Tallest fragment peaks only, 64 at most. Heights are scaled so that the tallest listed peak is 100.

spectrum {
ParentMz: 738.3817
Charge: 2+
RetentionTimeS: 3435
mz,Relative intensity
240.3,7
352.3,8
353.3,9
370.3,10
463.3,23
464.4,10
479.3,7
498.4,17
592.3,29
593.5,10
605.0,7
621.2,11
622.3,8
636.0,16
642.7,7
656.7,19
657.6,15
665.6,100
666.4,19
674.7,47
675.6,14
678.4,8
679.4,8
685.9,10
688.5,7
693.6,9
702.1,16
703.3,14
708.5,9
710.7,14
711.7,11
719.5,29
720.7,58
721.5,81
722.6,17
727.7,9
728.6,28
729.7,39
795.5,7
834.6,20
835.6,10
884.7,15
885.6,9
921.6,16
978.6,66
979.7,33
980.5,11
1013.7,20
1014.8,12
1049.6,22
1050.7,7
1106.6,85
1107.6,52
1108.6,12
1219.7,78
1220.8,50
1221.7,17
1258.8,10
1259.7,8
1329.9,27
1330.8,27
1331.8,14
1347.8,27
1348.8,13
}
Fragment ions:
y4	463.3
y5 +E	592.3
y6 +E	721.5
y7 +I	834.6
y8 +S	921.6
y9 +G	978.6
y10 +A	1049.6
y11 +G	1106.6
y12 +L	1219.7
y13 +Q	1347.8
y13++	674.7
b3 +KQL	370.3
b5 +GA	498.4
b9	884.7
b10 +E	1013.7
b12 +C(+71.04)A	1258.8
b13 +A	1329.9
b2-NH3	240.3
b3-H2O	352.3
b3-NH3	353.3
b13++ or y13-H2O++	665.6
precursor-H2O++	729.7
y4 isotope	464.4
y5 isotope	593.5
y6 isotope	722.6
y7 isotope	835.6
b9 isotope	885.6
y9 isotope	979.7
b10 isotope	1014.8
y10 isotope	1050.7
y11 isotope	1107.6
y12 isotope	1220.8
b12 isotope	1259.7
y13 isotope	1348.8
Peptide: KQLGAGSIEEC(+71.04)AAK
Certainty: moderate

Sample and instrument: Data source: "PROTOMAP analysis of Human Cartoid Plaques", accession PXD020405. Species: Homo sapiens. Recorded for this sample: material: carotid atherosclerotic plaque tissue; clinical group: carotid atherosclerosis; method: SDS-PAGE in-gel tryptic digest, label-free LC-MS/MS; fraction: gel band 5. Enzyme used for proteolysis: trypsin. Fragmentation mode: CID. Expect fragment mass errors of up to 0.5 m/z.